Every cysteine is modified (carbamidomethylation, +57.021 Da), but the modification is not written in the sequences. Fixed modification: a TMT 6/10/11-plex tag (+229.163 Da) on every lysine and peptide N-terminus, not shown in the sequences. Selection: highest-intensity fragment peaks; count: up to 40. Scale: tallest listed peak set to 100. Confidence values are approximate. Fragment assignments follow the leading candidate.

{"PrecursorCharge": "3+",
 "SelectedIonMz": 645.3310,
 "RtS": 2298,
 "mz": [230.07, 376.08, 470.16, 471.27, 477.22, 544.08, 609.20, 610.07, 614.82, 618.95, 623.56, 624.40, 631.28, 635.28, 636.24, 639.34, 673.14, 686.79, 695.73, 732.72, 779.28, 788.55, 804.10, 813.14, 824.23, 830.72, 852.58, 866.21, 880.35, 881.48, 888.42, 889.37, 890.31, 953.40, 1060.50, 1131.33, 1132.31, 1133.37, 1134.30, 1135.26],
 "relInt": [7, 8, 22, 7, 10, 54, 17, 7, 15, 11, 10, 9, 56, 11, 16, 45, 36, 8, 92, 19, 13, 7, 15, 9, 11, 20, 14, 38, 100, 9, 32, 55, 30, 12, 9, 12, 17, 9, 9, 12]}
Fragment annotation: b15 2+ (880.35), y12 2+ (695.73), y11 2+ (631.28), b4 (544.08), precursor-H2O 3+ (639.34), b5 (673.14), y4 (470.16), b14 2+ (830.72), b12 2+ (732.72), y5-NH3 (609.20), b6 (804.10), y7-NH3 (779.28), y9-NH3 (953.40), y15 2+ (824.23), y12-H2O 2+ (686.79), y4 13C (471.27), y14 2+ (788.55), y5-NH3 13C (610.07)
Suggested sequence: GAADEMCSSGLRPVVR, very high
Elemental formula: C76[13C]4H137N24[15N]O26S2 | Theoretical neutral mass: 1932.9713 Da | Intensity explained: 61% | Bond coverage: 8 of 15 | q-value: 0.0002 | Protein match: Dual E2 ubiquitin-conjugating enzyme/E3 ubiquitin-protein ligase BIRC6 (Birc6, O88738) | Neutral mass: 1932.971 Da | Order taken from the database: A3-D4, C7-R12, P13-V14

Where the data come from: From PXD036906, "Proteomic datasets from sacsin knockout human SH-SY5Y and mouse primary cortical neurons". The sample was taken from Mus musculus. Digest: trypsin. Note that fragmentation was by CID. Fragment tolerance: 0.5 m/z.